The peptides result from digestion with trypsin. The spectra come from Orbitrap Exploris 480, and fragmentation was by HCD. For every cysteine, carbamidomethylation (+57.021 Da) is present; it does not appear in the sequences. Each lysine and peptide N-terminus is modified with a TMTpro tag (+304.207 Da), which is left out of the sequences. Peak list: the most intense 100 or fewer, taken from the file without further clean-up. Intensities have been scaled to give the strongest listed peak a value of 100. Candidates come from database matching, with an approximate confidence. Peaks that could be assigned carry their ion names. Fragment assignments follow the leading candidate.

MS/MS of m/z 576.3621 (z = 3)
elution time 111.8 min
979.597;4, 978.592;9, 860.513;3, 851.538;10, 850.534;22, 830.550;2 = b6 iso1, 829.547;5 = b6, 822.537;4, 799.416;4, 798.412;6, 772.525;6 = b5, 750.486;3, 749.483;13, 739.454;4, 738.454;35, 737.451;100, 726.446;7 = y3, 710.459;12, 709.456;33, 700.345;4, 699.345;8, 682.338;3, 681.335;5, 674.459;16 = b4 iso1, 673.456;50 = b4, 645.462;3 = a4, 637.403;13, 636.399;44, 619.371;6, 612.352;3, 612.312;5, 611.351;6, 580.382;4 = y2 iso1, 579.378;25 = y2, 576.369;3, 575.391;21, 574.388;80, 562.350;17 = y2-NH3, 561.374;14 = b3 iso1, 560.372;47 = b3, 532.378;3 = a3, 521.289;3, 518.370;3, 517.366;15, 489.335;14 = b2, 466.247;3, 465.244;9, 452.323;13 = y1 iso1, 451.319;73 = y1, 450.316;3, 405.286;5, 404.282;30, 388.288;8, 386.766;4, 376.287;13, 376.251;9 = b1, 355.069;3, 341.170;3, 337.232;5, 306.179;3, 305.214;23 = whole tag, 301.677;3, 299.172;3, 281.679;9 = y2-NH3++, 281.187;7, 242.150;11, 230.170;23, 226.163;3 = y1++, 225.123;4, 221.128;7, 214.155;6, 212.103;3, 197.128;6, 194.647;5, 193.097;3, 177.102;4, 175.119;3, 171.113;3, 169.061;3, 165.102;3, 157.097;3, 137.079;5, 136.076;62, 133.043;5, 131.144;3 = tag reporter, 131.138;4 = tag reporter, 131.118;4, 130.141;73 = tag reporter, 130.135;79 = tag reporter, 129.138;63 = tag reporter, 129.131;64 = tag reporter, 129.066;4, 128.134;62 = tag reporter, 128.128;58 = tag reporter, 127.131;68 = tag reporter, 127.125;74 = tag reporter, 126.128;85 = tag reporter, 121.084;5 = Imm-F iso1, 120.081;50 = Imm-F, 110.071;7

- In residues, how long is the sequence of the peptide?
  The peptide is 11 residues long.

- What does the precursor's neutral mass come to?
  1726.064 Da, calculated as (m/z − 1.00728) × 3.

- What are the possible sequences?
  AIALVGATFQK (prob. 0.99)
Apparently also in the isolation window: VLGYIQLGQK (3+), giving b2 517.366, b3 574.388, y3 636.399, b4 737.451, y4 749.483, b5 850.534, b6 978.592